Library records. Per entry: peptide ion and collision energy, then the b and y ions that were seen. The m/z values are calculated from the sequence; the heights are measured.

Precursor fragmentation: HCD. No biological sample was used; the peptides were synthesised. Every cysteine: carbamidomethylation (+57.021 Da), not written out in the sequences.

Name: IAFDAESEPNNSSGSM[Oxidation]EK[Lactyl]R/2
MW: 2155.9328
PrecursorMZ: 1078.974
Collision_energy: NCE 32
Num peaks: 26
175.119 23 y1
185.128 17 b2
332.197 2 b3
375.235 7 y2
447.224 12 b4
504.278 9 y3
518.261 8 b5
647.304 17 b6
647.788 19 y11^2
651.313 8 y4
712.310 3 y12^2
734.336 11 b7
738.345 2 y5
795.367 13 y6
855.865 3 y15^2
863.378 12 b8
882.399 9 y7
969.431 6 y8
1083.474 7 y9
1197.516 3 y10
1294.569 100 y11
1423.612 20 y12
1510.644 23 y13
1639.686 5 y14
1710.724 3 y15
1825.750 4 y16

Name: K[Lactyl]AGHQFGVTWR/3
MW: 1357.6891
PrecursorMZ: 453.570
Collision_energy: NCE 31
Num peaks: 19
175.119 100 y1
231.627 3 y3^2
272.160 31 b2
281.161 6 y4^2
297.653 30 b5^2
329.182 15 b3
449.233 17 b8^2
462.246 44 y3
466.241 45 b4
515.765 29 y8^2
544.275 7 y9^2
561.314 55 y4
579.794 22 y10^2
594.299 35 b5
618.336 83 y5
765.404 37 y6
798.389 6 b7
893.463 30 y7
1030.522 1 y8

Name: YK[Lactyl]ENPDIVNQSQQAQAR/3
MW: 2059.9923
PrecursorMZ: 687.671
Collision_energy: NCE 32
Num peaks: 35
175.119 26 y1
246.156 35 y2
287.159 1 y5^2
351.188 5 y6^2
352.666 2 b5^2
364.187 46 b2
374.215 33 y3
410.180 6 b6^2
445.252 60 y4
458.733 1 y8^2
466.722 8 b7^2
493.229 35 b3
515.755 7 y9^2
516.256 9 b8^2
565.289 4 y10^2
573.310 55 y5
607.272 58 b4
680.823 4 b11^2
701.369 53 y6
704.325 1 b5
744.852 2 b12^2
788.401 100 y7
819.352 73 b6
844.400 1 b14^2
849.414 1 y15^2
908.429 2 b15^2
916.460 37 y8
932.436 47 b7
949.472 3 y16^2
1030.502 80 y9
1031.504 42 b8
1129.571 15 y10
1145.547 2 b9
1242.655 1 y11
1454.735 1 y13

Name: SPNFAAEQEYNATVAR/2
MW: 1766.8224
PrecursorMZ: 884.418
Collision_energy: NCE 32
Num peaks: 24
175.119 59 y1
185.092 80 b2
246.156 19 y2
299.135 40 b3
345.224 18 y3
446.203 74 b4
446.272 24 y4
517.241 38 b5
517.309 13 y5
526.262 3 y9^2
588.278 19 b6
626.302 3 y11^2
631.352 27 y6
717.320 10 b7
794.416 56 y7
840.902 8 y15^2
845.379 5 b8
923.458 57 y8
1051.517 75 y9
1180.559 82 y10
1251.596 100 y11
1322.634 86 y12
1469.702 39 y13
1583.745 13 y14

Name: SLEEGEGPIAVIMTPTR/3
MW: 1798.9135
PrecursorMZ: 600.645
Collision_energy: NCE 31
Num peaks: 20
175.119 53 y1
201.123 95 b2
276.167 4 y2
330.166 22 b3
359.699 6 y6^2
373.219 16 y3
474.267 47 y4
549.821 4 y10^2
605.308 100 y5
645.273 3 b6
702.294 15 b7
718.392 72 y6
800.406 2 y15^2
817.460 23 y7
888.497 22 y8
912.431 4 b9
983.468 16 b10
1001.581 3 y9
1082.536 13 b11
1155.655 5 y11

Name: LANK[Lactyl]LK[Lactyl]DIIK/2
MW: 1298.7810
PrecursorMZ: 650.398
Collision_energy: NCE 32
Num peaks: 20
147.113 71 y1
185.128 54 b2
260.197 35 y2
299.171 19 b3
373.281 19 y3
488.308 41 y4
499.287 36 b4
501.316 22 y7^2
558.337 23 y8^2
577.345 1 b9^2
593.856 4 y9^2
612.372 11 b5
688.424 73 y5
801.508 100 y6
812.488 6 b6
927.515 9 b7
1001.624 44 y7
1040.599 2 b8
1115.667 52 y8
1186.704 17 y9

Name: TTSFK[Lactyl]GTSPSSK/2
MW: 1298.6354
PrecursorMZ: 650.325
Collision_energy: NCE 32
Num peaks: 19
147.113 66 y1
203.103 30 b2
234.145 100 y2
290.135 7 b3
303.658 1 y6^2
321.177 10 y3
332.169 2 y7^2
418.230 39 y4
432.227 17 y8^2
441.714 1 b8^2
505.262 11 y5
505.761 1 y9^2
549.277 21 y10^2
577.272 4 b11^2
637.319 12 b5
663.331 40 y7
863.447 27 y8
1010.515 2 y9
1097.547 19 y10

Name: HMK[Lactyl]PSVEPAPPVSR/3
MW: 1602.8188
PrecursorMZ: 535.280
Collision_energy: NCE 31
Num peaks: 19
175.119 100 y1
229.640 4 y4^2
269.107 13 b2
278.166 97 y5^2
283.641 5 b4^2
327.157 30 b5^2
361.219 2 y3
362.211 4 y7^2
376.692 11 b6^2
458.272 66 y4
469.223 52 b3
555.325 92 y5
566.276 7 b4
626.362 19 y6
653.308 21 b5
723.415 97 y7
752.376 56 b6
852.457 15 y8
881.419 29 b7

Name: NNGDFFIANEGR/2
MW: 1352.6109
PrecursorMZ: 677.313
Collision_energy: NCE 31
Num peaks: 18
175.119 53 y1
229.093 53 b2
232.140 15 y2
286.115 19 b3
361.183 30 y3
401.142 28 b4
403.711 1 y7^2
475.226 39 y4
477.246 4 y8^2
546.263 85 y5
548.210 2 b5
563.270 2 y10^2
659.347 100 y6
806.416 88 y7
953.484 60 y8
1068.511 14 y9
1125.532 44 y10
1239.575 1 y11